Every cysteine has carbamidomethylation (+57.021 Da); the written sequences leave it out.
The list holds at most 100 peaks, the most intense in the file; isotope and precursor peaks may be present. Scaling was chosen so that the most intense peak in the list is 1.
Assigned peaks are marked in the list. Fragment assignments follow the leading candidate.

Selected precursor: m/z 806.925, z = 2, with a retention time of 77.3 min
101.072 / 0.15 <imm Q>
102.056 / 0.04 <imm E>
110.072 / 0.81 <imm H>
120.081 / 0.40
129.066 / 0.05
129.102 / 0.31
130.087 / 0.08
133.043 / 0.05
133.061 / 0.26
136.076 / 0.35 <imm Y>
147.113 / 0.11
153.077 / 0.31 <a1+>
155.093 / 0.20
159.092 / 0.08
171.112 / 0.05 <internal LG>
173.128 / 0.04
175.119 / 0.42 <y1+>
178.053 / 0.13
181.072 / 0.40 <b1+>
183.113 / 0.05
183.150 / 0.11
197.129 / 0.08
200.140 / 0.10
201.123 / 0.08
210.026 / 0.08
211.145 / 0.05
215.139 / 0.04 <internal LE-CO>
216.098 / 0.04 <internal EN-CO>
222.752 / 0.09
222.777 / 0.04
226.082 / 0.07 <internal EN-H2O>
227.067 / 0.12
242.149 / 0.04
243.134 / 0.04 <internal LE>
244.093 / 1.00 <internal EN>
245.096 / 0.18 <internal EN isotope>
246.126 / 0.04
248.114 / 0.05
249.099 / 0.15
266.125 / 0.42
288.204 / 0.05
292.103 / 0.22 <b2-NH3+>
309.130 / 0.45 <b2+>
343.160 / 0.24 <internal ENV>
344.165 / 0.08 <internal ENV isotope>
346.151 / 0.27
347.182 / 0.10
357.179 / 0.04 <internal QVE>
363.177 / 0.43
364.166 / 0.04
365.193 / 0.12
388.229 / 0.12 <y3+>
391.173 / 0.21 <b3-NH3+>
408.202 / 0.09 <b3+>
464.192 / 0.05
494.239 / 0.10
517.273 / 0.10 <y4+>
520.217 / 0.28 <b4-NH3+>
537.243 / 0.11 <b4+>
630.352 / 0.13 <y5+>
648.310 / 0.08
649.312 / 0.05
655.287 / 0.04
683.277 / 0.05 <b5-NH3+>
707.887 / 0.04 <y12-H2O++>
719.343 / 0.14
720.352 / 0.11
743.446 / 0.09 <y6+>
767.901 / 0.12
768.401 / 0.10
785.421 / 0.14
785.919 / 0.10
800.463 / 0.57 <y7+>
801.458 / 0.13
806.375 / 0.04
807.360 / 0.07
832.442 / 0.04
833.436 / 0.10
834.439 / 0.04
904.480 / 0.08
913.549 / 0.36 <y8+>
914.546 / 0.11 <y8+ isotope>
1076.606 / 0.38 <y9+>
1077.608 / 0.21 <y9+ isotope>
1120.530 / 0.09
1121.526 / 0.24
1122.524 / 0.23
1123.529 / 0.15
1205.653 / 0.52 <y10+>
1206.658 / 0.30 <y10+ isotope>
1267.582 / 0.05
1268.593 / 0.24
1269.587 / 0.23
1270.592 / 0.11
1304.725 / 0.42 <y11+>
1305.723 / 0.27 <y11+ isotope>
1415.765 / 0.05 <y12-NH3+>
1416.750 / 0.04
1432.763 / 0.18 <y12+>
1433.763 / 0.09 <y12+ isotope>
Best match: [Carbamyl]-HQVEYLGLLENVR
Conf.: 99%
Bond coverage: 11 of 12
From protein: Unconventional myosin-Id (MYO1D, O94832)
Protein's organism: Homo sapiens
Precursor neutral mass: 1611.835 Da
Residues the ladder does not order: N11-V12

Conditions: The specimen is from Homo sapiens. Recorded for this sample: material: colon tissue; method: LC-MS/MS, Q Exactive HF. The digestion used trypsin. The spectra were recorded with HCD fragmentation.